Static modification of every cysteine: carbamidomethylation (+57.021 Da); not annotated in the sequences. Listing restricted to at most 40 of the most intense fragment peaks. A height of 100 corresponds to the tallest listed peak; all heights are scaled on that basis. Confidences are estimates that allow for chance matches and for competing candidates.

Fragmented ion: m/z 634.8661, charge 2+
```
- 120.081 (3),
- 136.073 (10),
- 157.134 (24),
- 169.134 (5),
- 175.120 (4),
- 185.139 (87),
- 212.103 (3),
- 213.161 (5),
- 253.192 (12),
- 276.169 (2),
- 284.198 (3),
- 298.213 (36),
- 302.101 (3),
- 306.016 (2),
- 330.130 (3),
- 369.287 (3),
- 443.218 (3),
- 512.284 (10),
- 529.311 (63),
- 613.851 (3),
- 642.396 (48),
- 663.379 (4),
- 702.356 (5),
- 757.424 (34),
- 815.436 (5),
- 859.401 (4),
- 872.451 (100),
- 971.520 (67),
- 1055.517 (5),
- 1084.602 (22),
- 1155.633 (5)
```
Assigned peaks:
175.120 → y1 +R
276.169 → y2 +T
529.311 → y5 +PGV
642.396 → y6 +L
757.424 → y7 +D
872.451 → y8 +D
971.520 → y9 +V
1084.602 → y10 +L
1155.633 → y11 +A
298.213 → b3 +LAL
512.284 → y5-17
157.134 → a2
213.161 → LV internal
284.198 → ALV internal
330.130 → VDD internal
443.218 → LVDD internal
Candidates, best first:
1. LALVDDLPGVTR | 0.99
Mods: none; Chemical formula: C56H97N15O18; Calculated monoisotopic mass: 1267.7136 Da; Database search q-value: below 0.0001; From protein: GTPase Der (der, Q57EY6); Residues whose order the peaks leave open: P8-V10

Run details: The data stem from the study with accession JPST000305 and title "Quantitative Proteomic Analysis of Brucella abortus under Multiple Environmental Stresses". Origin (species): Brucella abortus. The sample: strain: 104-M; material: cells. Digestion was done with trypsin. Acquired on Q Exactive.